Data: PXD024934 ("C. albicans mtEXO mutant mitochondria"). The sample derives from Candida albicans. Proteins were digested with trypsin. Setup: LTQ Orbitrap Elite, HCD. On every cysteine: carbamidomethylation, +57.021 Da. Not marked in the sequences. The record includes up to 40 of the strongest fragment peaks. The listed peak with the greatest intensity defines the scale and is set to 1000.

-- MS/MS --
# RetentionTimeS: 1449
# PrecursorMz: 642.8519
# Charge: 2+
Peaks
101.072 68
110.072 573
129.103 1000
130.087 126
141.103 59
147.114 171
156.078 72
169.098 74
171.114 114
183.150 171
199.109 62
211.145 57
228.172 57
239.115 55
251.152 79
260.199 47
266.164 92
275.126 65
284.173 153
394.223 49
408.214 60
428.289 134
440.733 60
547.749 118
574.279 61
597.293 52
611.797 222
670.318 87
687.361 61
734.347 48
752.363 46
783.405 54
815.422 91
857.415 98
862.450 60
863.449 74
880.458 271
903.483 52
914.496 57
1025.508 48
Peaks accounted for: 147.11 -> y1 +K; 260.20 -> y2 +I; 428.29 -> y4 +PA; 914.50 -> y10; 857.42 -> b11; 1025.51 -> b13 +PA; 129.10 -> y1-H2O; 130.09 -> y1-NH3
Suggested sequence: KAGGGDSAAAAPAIK
How sure: 90%
Formula: C54H93N17O19; Calculated mass: 1283.6834 Da; Explained intensity: 34%; Bonds covered: 4 of 14; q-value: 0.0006; Protein: Nucleoporin (CAALFM_C104200CA, A0A1D8PD79); Position in protein: 6-20; Organism: Candida albicans
Further peaks fit a co-eluting peptide: TPTHHLQVKPIEEQHK (3+, m/z 641.35): 199.11 -> b2; 284.17 -> y2; 574.28 -> b5; 670.32 -> y5; 687.36 -> b6; 783.41 -> y6; 815.42 -> b7; 880.46 -> y7